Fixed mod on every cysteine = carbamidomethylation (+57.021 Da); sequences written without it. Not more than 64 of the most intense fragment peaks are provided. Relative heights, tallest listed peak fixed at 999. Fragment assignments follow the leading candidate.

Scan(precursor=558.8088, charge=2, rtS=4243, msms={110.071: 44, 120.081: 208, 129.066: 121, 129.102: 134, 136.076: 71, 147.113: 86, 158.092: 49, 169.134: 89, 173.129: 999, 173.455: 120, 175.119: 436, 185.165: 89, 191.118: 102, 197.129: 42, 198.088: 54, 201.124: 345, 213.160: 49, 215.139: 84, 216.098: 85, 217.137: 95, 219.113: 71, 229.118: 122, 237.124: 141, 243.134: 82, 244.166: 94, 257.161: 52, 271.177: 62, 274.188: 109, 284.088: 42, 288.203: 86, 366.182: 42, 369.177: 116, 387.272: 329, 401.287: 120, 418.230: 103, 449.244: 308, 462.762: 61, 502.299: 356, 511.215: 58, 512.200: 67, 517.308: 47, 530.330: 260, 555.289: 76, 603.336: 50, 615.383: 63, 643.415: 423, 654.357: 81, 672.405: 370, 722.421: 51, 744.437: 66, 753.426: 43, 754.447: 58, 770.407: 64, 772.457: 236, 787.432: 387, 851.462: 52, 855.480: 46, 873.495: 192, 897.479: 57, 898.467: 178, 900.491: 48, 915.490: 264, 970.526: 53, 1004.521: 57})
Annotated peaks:
ion	m/z
b2	129.07
y1-NH3	158.09
y1	175.12
y2-NH3	271.18
y2	288.20
y3	401.29
y4	530.33
y5	643.42
y6-H2O	754.45
y6	772.46
y8-NH3	970.53
Sequences that fit:
#1 GANTEIELIR isolated at M+1, highly likely
Intensity explained: 21% | Bonds covered: 7 of 9 | Measured neutral mass: 1115.603 Da (M+1 peak) | Stretches of unproven order: G1-A2, N3-T4

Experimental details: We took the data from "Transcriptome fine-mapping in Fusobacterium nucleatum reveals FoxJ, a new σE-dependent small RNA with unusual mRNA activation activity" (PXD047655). The sample was obtained from Fusobacterium nucleatum subsp. nucleatum ATCC 23726. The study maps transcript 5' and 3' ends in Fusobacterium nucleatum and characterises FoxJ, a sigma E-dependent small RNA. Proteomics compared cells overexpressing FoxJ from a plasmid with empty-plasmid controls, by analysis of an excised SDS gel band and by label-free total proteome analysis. Conditions of this sample: strain: ATCC 23726; material: cells; genome: NZ_CP028109.1. Enzyme: trypsin. These are HCD spectra acquired on Orbitrap Fusion.